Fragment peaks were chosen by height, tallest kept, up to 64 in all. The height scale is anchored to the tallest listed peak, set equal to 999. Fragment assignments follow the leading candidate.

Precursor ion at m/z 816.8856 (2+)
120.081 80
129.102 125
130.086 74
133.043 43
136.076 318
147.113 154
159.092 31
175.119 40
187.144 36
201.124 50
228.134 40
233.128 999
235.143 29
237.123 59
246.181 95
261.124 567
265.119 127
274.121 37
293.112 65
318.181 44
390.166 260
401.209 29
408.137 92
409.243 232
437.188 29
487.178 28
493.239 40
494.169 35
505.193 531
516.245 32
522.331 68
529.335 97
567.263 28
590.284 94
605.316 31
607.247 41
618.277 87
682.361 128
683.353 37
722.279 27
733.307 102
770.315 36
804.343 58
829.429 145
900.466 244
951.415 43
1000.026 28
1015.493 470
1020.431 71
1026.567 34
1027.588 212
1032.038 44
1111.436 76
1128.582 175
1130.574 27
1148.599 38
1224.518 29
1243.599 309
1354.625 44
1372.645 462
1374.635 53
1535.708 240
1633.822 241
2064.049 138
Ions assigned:
147.11 → y1
246.18 → y2
409.24 → y3
522.33 → y4
682.36 → y5
829.43 → y6
900.47 → y7
1015.49 → y8
1128.58 → y9
1243.60 → y10
1372.65 → y11
1535.71 → y12
261.12 → b2
390.17 → b3
505.19 → b4
618.28 → b5
733.31 → b6
804.34 → b7
951.42 → b8
1111.44 → b9
1224.52 → b10
129.10 → y1-H2O
130.09 → y1-NH3
1354.63 → y11-H2O
487.18 → b4-H2O
233.13 → a2
590.28 → a5
265.12 → int YE-CO
274.12 → int C(+57.02)I
293.11 → int YE
408.14 → int YED
437.19 → int C(+57.02)IY
494.17 → int DAFC(+57.02)
120.08 → immonium F
133.04 → immonium C(cam)
136.08 → immonium Y
Call: PYEDIDAFC(+57.02)IYVK
Reliability: near certain, 99%
Molecular formula: C76H109N15O23S; Mass error: +1.5 ppm; Cleavages seen: 12 of 12; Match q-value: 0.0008; Measured neutral mass: 1631.757 Da; Peptide ends: one end was not made by the enzyme; Residues the ladder does not order: none

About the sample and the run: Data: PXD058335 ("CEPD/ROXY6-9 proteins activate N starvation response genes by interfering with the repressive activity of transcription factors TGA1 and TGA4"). This sample is of Arabidopsis thaliana origin. Recorded for this sample: strain: Col-0; material: root; treatment: biotin 150 µM, 1 h; extract: streptavidin pull-down of biotinylated proteins. Protein cleavage by trypsin. Source instrument: Q Exactive HF. The software merged each recognised isotope cluster into one peak at charge 1.